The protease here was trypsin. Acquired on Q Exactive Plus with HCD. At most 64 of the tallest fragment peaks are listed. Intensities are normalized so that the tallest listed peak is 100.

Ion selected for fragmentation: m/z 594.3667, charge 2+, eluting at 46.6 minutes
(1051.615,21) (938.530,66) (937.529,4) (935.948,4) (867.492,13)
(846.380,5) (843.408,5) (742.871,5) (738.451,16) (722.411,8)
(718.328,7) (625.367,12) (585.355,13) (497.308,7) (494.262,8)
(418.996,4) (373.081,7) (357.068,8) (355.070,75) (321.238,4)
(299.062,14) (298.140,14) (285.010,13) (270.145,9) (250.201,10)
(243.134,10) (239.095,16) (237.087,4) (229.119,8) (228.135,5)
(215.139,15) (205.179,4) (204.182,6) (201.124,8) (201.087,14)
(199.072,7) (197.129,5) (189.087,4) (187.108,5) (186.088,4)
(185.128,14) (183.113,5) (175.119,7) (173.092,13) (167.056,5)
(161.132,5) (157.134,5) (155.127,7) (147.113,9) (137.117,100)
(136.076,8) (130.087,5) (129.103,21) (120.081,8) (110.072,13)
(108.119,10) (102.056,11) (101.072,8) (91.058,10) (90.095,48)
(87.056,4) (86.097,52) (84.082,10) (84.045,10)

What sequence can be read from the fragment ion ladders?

The precursor's neutral mass is 1186.719 Da, given m/z 594.3667 and charge 2+.

The y ladder begins at 19.018 (water plus a proton) and is read from the C-terminus:
y1 185.128: +166.110 = R(+10.01)
y(n) 497.308: +312.180 = a gap of unknown composition
y(n) 625.367: +128.059 = Q
y(n) 738.451: +113.084 = L/I
y(n) 867.492: +129.041 = E
y(n) 938.530: +71.038 = A
y(n) 1051.615: +113.085 = L/I
Step from the last y ion to MH+: 136.11 = K(+8.01)

The b ladder begins at 1.007 (a proton) and is read from the N-terminus:
b(n) 250.201: +249.194 = a gap of unknown composition
b(n) 321.238: +71.037 = A

Result: K[+8.0142]LAELQ{312.180}R[+10.0083], incomplete where a mass is shown. L is written for L/I.

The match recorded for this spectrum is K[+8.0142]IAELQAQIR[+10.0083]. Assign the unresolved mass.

AQI accounts for the 312.180 gap (calc. 312.180).
Whole peptide: calculated 1186.715 Da, measured 1186.719.

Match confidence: 99%
Interpreted peaks: 84.05: imm E-18, 86.10: imm L/I, 101.07: imm Q, 102.06: imm E, 185.13: y1, 250.20: b2, 321.24: b3, 497.31: y4, 585.36: precursor-18^2+, 625.37: y5, 738.45: y6, 867.49: y7, 938.53: y8, 1051.62: y9